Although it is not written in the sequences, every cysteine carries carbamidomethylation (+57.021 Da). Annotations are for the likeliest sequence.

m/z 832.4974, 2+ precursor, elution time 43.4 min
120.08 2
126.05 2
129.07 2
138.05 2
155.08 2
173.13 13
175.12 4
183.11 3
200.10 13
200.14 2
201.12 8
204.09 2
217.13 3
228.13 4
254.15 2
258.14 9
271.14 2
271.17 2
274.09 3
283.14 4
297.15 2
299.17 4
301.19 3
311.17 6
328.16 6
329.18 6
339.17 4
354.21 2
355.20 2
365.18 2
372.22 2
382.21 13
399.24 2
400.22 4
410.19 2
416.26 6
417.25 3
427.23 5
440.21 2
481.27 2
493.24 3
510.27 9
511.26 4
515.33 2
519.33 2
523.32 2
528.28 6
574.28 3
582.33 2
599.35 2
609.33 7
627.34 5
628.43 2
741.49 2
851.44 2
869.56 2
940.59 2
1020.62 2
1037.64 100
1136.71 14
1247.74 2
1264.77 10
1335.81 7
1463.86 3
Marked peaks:
- y10, 1037.64
- y11, 1136.71
- b5-H2O, 382.21
- a2, 173.13
- int(AQ), 200.10
- y12, 1264.77
- b6-H2O, 510.27
- b3, 258.14
- b2, 201.12
- b7-H2O, 609.33
- y13, 1335.81
- b4-H2O, 311.17
- int(GAAQ), 328.16
- y4, 416.26
- b4, 329.18
- b6, 528.28
- b7, 627.34
- b5, 400.22
- int(AQV), 299.17
- int(QV), 228.13
- y1, 175.12
- y15, 1463.86
- a4, 301.19
- b2-H2O, 183.11
- y5, 515.33
- int(AAQ), 271.14
- y10^2+, 519.33
- y4-NH3, 399.24
- y7, 741.49
- y10-NH3, 1020.62
- y12-NH3, 1247.74
- int(PAQ), 297.15
- int(PAQLL), 523.32
- int(QV-CO), 200.14
- y8, 869.56
- a7, 599.35
- y2-NH3, 271.17
- y9, 940.59
- a5, 372.22
- int(GA), 129.07
Best match: TVGAAQVPAQLLVGALR - very strong, 99%
Chemical formula: C74H130N22O21 | Calculated mass: 1662.9781 Da | Intensity explained: 83% | Source protein: Monocyte differentiation antigen CD14 (CD14, P08571) | Location: 95-111 | Protein's organism: Homo sapiens | Observed mass: 1662.980 Da

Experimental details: The sample derives from Homo sapiens. Sample details: material: urine; clinical group: healthy; extract: protein fraction (ultrafiltration retentate, digested); fraction: fraction 3-5; method: LC-MS/MS, Q Exactive. The experiment used HCD for fragmentation.